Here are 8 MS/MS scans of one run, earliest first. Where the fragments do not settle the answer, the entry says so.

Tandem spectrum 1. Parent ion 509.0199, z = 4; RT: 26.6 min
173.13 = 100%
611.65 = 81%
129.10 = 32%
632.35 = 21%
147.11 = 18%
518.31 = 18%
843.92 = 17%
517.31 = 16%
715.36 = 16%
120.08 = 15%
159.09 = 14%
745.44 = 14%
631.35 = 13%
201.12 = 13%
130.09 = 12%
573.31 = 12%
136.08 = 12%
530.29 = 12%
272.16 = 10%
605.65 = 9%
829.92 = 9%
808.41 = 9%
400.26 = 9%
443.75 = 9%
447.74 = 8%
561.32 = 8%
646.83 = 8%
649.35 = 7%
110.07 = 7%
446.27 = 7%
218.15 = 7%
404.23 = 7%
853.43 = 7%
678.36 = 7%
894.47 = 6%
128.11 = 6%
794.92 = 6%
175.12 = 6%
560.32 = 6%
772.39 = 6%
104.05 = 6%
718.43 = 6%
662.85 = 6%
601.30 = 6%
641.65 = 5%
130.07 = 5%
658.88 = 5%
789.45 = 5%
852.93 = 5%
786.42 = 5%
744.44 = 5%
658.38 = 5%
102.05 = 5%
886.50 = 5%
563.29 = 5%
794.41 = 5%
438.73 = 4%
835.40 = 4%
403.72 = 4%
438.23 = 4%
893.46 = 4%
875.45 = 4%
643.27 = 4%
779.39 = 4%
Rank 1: SIDESRLYASTLRHWAK
How sure: very likely
Mass error: +0.7 ppm | From protein: Uncharacterized protein (Amuc_1985, B2UNT0)
Fragment assignments: 147.11 [y1], 218.15 [y2], 404.23 [y3], 530.29 [y13^3], 573.31 [y14^3], 611.65 [y15^3], 649.35 [y16^3], 201.12 [b2], 129.10 [y1-H2O], 130.09 [y1-NH3], 173.13 [a2], 102.05 [imm. E], 110.07 [imm. H], 136.08 [imm. Y], 159.09 [imm. W]

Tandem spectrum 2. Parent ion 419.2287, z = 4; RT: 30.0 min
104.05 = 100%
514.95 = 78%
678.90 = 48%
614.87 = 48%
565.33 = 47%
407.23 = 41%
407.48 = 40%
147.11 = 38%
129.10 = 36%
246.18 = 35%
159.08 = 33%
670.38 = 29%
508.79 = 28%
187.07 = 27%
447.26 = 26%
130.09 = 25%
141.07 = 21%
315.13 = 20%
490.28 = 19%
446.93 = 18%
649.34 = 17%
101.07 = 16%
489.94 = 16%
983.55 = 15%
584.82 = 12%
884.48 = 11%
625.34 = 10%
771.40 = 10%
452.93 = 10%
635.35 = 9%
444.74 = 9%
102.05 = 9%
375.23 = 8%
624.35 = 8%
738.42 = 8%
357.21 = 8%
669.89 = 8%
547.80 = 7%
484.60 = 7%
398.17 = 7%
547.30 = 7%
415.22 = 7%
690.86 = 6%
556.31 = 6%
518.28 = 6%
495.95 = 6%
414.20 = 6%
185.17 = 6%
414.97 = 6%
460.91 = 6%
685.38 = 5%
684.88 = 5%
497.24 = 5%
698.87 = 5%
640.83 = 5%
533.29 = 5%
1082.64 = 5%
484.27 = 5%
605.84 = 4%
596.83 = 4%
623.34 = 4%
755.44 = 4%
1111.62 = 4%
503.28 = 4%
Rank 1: MGEQVLKRLEDEVK
How sure: near certain
Mass error: +2.3 ppm | From protein: Phosphoenolpyruvate carboxykinase [GTP] (pckG, B2URF0)
Fragment assignments: 147.11 [y1], 246.18 [y2], 375.23 [y3], 444.74 [y7^2], 508.79 [y8^2], 565.33 [y9^2], 614.87 [y10^2], 678.90 [y11^2], 452.93 [y11^3], 495.95 [y12^3], 514.95 [y13^3], 129.10 [y1-H2O], 130.09 [y1-NH3], 357.21 [y3-H2O], 669.89 [y11-H2O^2], 670.38 [y11-NH3^2], 414.97 [precursor-NH3^4], 159.08 [GE-CO internal], 187.07 [GE internal], 315.13 [GEQ internal], 414.20 [GEQV internal], 101.07 [imm. Q], 102.05 [imm. E], 104.05 [imm. M], 415.22 [precursor-NH3^4+i]

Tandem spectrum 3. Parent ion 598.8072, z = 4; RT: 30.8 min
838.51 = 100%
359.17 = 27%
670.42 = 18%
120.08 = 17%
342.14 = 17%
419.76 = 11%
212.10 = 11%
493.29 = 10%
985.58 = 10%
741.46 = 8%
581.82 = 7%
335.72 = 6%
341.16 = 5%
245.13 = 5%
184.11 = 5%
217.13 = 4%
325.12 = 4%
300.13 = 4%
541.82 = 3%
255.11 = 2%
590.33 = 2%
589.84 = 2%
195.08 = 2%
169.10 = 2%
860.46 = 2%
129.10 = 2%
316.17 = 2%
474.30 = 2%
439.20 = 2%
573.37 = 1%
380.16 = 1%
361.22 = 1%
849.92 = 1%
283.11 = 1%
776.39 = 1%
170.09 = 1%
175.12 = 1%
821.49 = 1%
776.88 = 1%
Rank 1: NMDQAISEALAKTPGVCKMEKK
How sure: toss-up
Fragment assignments: 860.46 [y16^2], 129.10 [y1-H2O]
Probable co-eluting peptide: NPFPAPVLSVR, 2+, precursor 598.84. Ions: 175.12 [y1], 212.10 [b2], 359.17 [b3], 361.22 [y3], 474.30 [y4], 573.37 [y5], 670.42 [y6], 741.46 [y7], 838.51 [y8], 985.58 [y9]

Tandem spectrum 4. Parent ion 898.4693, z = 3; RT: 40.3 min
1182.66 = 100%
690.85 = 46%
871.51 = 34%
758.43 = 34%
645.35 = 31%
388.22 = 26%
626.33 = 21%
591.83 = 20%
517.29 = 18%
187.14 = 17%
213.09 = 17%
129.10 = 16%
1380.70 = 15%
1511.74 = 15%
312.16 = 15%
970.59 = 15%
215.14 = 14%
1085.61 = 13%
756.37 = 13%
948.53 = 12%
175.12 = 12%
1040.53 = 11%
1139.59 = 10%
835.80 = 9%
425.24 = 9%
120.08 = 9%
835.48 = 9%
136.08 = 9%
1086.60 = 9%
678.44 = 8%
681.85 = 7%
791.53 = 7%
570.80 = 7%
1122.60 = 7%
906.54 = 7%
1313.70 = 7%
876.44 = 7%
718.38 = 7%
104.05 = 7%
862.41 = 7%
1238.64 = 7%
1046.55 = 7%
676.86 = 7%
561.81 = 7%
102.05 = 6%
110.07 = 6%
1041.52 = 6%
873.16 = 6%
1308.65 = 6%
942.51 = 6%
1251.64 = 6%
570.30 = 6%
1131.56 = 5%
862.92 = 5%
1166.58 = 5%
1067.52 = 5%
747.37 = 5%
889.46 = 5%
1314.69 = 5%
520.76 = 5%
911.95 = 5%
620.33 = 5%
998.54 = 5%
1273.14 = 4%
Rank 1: TLVKHVLDSEEEMPDVLIQGWVR
How sure: near certain
Mass error: -1.2 ppm | From protein: Asparagine--tRNA ligase (asnS, B2UPZ1)
Fragment assignments: 175.12 [y1], 517.29 [y4], 645.35 [y5], 758.43 [y6], 871.51 [y7], 970.59 [y8], 1085.61 [y9], 1182.66 [y10], 591.83 [y10^2], 1313.70 [y11], 215.14 [b2], 906.54 [b8], 561.81 [b10^2], 626.33 [b11^2], 1380.70 [b12], 690.85 [b12^2], 1511.74 [b13], 862.41 [b15^2], 911.95 [b16^2], 681.85 [b12-H2O^2], 747.37 [b13-H2O^2], 187.14 [a2], 213.09 [PD internal], 312.16 [PDV internal], 425.24 [PDVL internal], 102.05 [imm. E], 104.05 [imm. M], 110.07 [imm. H]

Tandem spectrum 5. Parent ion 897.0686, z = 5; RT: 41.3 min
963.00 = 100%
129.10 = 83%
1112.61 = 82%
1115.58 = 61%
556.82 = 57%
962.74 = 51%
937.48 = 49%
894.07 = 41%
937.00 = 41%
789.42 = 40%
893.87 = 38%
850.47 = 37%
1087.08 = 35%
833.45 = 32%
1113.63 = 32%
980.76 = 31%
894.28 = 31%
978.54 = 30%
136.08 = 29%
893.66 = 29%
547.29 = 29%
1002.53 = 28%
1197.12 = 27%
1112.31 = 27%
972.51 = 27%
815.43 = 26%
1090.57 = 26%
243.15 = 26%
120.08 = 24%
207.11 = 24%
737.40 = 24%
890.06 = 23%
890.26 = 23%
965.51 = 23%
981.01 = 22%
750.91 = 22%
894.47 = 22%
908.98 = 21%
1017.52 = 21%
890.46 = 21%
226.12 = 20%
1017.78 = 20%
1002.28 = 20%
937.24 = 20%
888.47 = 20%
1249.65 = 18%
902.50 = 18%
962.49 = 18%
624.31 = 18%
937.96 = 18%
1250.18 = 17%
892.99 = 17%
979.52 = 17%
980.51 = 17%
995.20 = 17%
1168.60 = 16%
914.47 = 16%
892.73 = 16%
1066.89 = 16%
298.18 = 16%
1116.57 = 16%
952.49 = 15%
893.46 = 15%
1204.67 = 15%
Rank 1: SFNKFLLQYAASEELNKPDITKAGWEGSLMPLINKETAAR
How sure: very likely
Mass error: -0.8 ppm | From protein: DNA polymerase III, delta subunit (Amuc_0811, B2UQA9)
Fragment assignments: 547.29 [y5], 789.42 [y7], 902.50 [y8], 556.82 [y10^2], 750.91 [y14^2], 815.43 [y15^2], 937.00 [y17^2], 972.51 [y18^2], 1087.08 [y20^2], 1249.65 [y23^2], 833.45 [y23^3], 1066.89 [y29^3], 1090.57 [y30^3], 1168.60 [y32^3], 624.31 [b5], 737.40 [b6], 850.47 [b7], 978.54 [b8], 1197.12 [b21-NH3^2], 207.11 [a2], 893.46 [precursor-H2O^5], 893.66 [precursor-NH3^5], 120.08 [imm. F], 136.08 [imm. Y], 893.87 [precursor-NH3^5+i], 894.07 [precursor-NH3^5+2i], 894.28 [precursor-NH3^5+3i]

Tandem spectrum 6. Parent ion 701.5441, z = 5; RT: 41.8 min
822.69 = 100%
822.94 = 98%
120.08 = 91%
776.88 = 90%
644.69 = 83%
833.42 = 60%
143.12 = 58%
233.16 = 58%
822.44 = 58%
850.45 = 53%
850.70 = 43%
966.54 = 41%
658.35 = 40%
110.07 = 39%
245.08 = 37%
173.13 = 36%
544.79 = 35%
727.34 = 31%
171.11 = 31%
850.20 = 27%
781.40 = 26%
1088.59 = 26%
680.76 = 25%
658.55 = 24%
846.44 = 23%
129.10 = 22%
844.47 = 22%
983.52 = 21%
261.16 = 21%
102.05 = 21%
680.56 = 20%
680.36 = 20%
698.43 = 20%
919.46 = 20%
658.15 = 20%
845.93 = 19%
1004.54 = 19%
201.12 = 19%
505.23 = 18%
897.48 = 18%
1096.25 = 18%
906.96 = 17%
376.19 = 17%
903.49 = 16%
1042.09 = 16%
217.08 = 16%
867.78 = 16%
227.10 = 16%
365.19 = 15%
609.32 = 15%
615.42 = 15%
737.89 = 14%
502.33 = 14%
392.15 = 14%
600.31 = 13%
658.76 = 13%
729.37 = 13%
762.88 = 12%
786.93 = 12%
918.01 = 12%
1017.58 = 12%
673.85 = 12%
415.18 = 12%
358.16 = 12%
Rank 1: AGVHPDMMSFRGPAVIFESQEEACEGILAGKVK
How sure: very likely
Mass error: -5.9 ppm | From protein: Dihydroxy-acid dehydratase (ilvD, A0A6N2VJ01)
Fragment assignments: 502.33 [y5], 615.42 [y6], 1017.58 [y10], 609.32 [y12^2], 673.85 [y13^2], 737.89 [y14^2], 781.40 [y15^2], 845.93 [y16^2], 919.46 [y17^2], 365.19 [b4], 129.10 [y1-H2O], 729.37 [y14-NH3^2], 102.05 [imm. E], 110.07 [imm. H], 120.08 [imm. F], 846.44 [y16^2+i]

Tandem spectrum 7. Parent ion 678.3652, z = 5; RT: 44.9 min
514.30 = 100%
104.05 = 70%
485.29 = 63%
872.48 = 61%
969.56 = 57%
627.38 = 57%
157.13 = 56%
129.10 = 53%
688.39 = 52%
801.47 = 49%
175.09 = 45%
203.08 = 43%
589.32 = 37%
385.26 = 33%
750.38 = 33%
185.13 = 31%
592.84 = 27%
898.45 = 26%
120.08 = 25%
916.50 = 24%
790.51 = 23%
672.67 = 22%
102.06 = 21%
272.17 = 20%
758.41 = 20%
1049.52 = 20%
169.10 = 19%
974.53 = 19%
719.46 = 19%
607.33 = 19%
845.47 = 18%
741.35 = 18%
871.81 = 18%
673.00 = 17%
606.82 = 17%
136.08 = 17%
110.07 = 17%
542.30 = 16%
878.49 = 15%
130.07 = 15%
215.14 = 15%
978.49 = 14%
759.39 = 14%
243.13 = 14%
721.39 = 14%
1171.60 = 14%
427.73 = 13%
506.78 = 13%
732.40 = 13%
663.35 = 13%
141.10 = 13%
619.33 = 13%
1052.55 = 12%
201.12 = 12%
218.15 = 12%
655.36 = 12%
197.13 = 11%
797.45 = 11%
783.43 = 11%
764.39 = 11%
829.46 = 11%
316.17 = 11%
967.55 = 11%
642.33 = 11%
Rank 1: MAIENDVHMIGMSSLAAGHKVLLPALVEELAK
How sure: very likely
Mass error: +3.9 ppm | From protein: methylmalonyl-CoA mutase (Amuc_1983, B2UNS8)
Fragment assignments: 218.15 [y2], 589.32 [y5], 688.39 [y6], 801.47 [y7], 969.56 [y9], 485.29 [y9^2], 872.48 [y25^3], 203.08 [b2], 316.17 [b3], 129.10 [y1-H2O], 201.12 [y2-NH3], 175.09 [a2], 102.06 [imm. E], 104.05 [imm. M], 110.07 [imm. H]
Probable co-eluting peptide: SRGDLETLLADLSAGMKEK, 3+, precursor 678.69. Ions: 663.35 [y6], 750.38 [y7], 978.49 [y9], 1049.52 [y10], 1171.60 [b11]

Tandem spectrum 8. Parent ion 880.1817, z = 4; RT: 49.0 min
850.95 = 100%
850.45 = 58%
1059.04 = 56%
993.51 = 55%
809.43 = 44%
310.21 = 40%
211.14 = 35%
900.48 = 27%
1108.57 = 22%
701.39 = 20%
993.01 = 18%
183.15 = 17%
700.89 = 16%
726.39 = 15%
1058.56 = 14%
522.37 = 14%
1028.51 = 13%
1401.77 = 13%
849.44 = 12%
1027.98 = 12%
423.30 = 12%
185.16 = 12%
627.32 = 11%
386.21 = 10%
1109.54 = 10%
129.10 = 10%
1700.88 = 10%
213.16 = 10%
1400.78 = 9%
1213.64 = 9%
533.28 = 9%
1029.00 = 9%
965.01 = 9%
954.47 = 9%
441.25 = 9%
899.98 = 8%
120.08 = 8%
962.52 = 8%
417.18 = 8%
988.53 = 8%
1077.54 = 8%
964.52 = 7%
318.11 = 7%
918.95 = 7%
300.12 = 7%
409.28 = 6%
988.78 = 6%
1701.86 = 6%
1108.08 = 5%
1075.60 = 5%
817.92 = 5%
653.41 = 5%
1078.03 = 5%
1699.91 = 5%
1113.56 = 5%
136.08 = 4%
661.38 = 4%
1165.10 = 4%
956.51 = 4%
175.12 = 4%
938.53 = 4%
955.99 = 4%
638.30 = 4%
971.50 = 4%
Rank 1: DFSTGRAESAISAAVFASDAYISQGQEALARGDR
How sure: toss-up
Fragment assignments: 175.12 [y1], 817.92 [y15^2], 918.95 [y17^2], 954.47 [y18^2], 1027.98 [y19^2], 1077.54 [y20^2], 1701.86 [y33^2], 638.30 [b13-H2O^2], 120.08 [imm. F], 136.08 [imm. Y]

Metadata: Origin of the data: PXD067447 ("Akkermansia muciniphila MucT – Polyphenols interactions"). Sampled organism(s): Akkermansia muciniphila ATCC BAA-835. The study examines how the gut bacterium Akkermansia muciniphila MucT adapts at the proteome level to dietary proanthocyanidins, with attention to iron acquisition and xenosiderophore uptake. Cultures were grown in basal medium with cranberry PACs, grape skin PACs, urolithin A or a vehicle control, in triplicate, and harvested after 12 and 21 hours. Sample details: strain: MucT (ATCC BAA-835); material: cells; medium: basal medium; treatment: vehicle control; time: 21 h. Digestion of the proteins employed trypsin. The mass spectrometer used was Orbitrap Exploris 480, with HCD as the fragmentation method.